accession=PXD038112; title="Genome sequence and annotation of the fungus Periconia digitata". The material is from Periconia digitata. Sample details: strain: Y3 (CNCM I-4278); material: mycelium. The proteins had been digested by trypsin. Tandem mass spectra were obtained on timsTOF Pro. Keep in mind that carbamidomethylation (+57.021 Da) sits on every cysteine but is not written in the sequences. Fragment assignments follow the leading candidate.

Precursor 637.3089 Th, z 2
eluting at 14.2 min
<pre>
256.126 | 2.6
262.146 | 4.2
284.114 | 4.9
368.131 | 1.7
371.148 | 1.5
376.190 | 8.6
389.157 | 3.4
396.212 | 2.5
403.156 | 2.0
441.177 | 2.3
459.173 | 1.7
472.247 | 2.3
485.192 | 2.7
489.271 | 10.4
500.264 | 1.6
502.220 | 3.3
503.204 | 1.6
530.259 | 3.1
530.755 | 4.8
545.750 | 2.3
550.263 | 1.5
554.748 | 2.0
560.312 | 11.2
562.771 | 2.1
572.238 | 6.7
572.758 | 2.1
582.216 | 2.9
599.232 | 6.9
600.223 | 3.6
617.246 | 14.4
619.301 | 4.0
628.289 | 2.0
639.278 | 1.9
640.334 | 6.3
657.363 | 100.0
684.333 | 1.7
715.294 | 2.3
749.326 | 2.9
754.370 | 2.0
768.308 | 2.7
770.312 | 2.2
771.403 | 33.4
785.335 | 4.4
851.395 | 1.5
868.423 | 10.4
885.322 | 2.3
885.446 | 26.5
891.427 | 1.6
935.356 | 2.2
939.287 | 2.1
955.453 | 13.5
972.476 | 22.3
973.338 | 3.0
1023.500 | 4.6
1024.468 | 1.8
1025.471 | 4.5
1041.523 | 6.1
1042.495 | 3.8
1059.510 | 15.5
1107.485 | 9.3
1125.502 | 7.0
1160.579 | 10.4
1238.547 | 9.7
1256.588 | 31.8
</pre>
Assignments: 262.146: y2 +SR; 376.190: y3 +N; 489.271: y4 +L; 560.312: y5 +A; 657.363: y6 +P; 771.403: y7 +N; 885.446: y8 +N; 972.476: y9 +S; 1059.510: y10 +S; 530.259: y10++; 503.204: b5; 617.246: b6 +N; 785.335: b8 +PA; 472.247: y4-NH3; 640.334: y6-NH3; 754.370: y7-NH3; 868.423: y8-NH3; 955.453: y9-NH3; 371.148: b4-H2O; 485.192: b5-H2O; 599.232: b6-H2O; 600.223: b6-NH3; 768.308: b8-NH3; 403.156: int(SSNN)
Putative IDs:
- (+42.01)-ATSSNNPALNSR 0.99
Modifications: acetylation on the N-terminus | Calculated monoisotopic mass: 1272.6058 Da | Matched intensity: 65% | Bond coverage: 9 of 11 | Source protein: EF-hand domain-containing protein (PDIGIT_LOCUS3754, A0A9W4XMP6) | Location: 2-13 | Protein's organism: Periconia digitata | Neutral mass: 1272.603 Da | Order taken from the database: A1-T2, S11-R12